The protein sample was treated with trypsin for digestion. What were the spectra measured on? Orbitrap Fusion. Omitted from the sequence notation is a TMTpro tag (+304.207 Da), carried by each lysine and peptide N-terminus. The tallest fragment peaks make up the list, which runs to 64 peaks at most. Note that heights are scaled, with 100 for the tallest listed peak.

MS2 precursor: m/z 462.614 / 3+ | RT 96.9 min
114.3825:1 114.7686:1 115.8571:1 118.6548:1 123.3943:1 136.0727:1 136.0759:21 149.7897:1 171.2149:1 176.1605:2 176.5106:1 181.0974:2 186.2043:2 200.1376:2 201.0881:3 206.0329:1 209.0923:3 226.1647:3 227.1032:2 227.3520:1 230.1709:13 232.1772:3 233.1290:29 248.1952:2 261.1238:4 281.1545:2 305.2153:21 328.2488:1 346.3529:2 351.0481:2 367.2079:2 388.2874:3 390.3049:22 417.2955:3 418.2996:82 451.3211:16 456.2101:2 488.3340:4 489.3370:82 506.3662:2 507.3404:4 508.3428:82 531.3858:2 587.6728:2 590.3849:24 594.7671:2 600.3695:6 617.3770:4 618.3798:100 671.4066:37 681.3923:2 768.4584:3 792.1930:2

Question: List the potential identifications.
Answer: LAEPYGK (99%)

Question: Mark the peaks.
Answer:
mz,ion
451.3211,y(1)
226.1647,y(1)^2
508.3428,y(2)
671.4066,y(3)
768.4584,y(4)
418.2996,b(1)
489.3370,b(2)
618.3798,b(3)
600.3695,b(3)-H2O
390.3049,a(1)
590.3849,a(3)
201.0881,internal AE
209.0923,internal EP-H2O
227.1032,internal EP
233.1290,internal PY-CO
261.1238,internal PY
136.0759,Y immonium
305.2153,whole tag

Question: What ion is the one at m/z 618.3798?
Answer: At m/z 618.3798 the ion is b(3), which denotes the first 3 residues (LAE), charge 1+.

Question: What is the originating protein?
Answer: Matrin-3 (Matr3, Q8K310), residues 516 to 522 (other genes whose proteins hold it: 1).

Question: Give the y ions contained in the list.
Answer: y1, y2, y3 and y4.